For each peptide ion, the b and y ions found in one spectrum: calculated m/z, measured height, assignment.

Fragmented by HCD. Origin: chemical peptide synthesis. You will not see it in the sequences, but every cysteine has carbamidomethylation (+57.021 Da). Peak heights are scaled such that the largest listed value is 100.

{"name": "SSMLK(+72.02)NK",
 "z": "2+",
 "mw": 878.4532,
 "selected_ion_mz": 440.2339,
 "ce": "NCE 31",
 "masses": [147.113,175.071,261.156,287.682,306.112,353.202,396.718,419.196,461.272,574.356,619.312,705.396,792.428],
 "heights": [20,39,26,4,10,15,2,6,65,100,5,49,15],
 "label": ["y1","b2","y2","y4(2+)","b3","y5(2+)","y6(2+)","b4","y3","y4","b5","y5","y6"]}

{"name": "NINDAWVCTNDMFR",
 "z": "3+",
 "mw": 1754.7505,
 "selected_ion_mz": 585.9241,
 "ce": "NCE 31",
 "masses": [175.119,228.134,322.187,342.177,392.176,453.228,457.204,528.241,568.255,650.284,682.298,714.321,783.345,813.389,821.361,943.376,973.420,1042.444,1074.467,1228.524],
 "heights": [60,26,20,13,11,56,14,40,83,1,63,28,64,18,1,100,6,17,2,3],
 "label": ["y1","b2","y2","b3","y6(2+)","y3","b4","b5","y4","y10(2+)","y5","b6","y6","b7","y13(2+)","y7","b8","y8","b9","y9"]}

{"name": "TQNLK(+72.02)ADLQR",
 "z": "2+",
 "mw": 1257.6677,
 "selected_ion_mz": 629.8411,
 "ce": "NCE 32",
 "masses": [175.119,230.114,303.178,329.182,344.156,401.725,416.262,422.214,457.241,458.267,515.288,531.289,602.326,657.357,802.442,843.421,915.526,956.505,1029.569,1084.563],
 "heights": [59,100,12,2,37,4,43,3,14,1,5,25,79,5,85,1,31,1,90,1],
 "label": ["y1","b2","y2","b5(2+)","b3","y6(2+)","y3","b7(2+)","b4","y7(2+)","y8(2+)","y4","y5","b5","y6","b7","y7","b8","y8","b9"]}

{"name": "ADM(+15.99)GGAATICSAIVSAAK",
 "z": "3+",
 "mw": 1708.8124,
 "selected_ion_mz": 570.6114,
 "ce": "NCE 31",
 "masses": [147.113,187.071,218.150,289.187,294.689,334.107,376.219,391.128,448.150,475.287,519.187,560.805,588.372,590.224,659.409,691.272,746.441],
 "heights": [54,11,22,28,5,10,51,4,6,63,21,3,47,13,42,38,100],
 "label": ["y1","b2","y2","y3","y6(2+)","b3","y4","b4","b5","y5","b6","y11(2+)","y6","b7","y7","b8","y8"]}